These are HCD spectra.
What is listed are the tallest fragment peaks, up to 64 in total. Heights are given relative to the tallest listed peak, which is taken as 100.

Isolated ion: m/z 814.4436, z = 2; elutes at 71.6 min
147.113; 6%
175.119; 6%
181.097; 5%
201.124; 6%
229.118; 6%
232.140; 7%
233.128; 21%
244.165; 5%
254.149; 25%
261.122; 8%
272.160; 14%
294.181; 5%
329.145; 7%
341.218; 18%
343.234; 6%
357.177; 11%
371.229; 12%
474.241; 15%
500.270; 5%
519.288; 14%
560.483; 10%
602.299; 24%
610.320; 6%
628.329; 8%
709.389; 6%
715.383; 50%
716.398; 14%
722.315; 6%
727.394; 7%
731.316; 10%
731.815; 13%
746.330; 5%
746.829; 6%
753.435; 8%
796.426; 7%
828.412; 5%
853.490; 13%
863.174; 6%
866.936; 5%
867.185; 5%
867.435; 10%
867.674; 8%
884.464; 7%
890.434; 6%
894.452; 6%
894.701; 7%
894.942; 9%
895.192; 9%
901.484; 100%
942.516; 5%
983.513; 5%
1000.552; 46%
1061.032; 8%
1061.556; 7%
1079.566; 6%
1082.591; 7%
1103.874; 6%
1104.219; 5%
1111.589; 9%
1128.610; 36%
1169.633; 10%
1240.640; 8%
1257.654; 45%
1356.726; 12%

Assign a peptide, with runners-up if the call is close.
ASIVEQVSVLQNQGR
Confidence: confident
Next best: none close

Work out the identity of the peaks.
175.12: y1+
201.12: internal SI
229.12: internal VE
232.14: y2+
244.17: a3+
254.15: b3-H2O+
272.16: b3+
341.22: internal VLQ
343.23: a4+
357.18: internal VEQ
371.23: b4+
474.24: y4+
500.27: b5+
602.30: y5+
610.32: b6-H2O+
628.33: b6+
709.39: b7-H2O+
715.38: y6+
727.39: b7+
796.43: b8-H2O+
884.46: y8-NH3+
901.48: y8+
1000.55: y9+
1111.59: y10-NH3+
1128.61: y10+
1257.65: y11+
1356.73: y12+

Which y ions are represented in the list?
y1, y2, y4, y5, y6, y8, y9, y10, y11 and y12.

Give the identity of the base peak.
m/z 901.484, ion y8+, the last 8 residues (SVLQNQGR), charge 1+.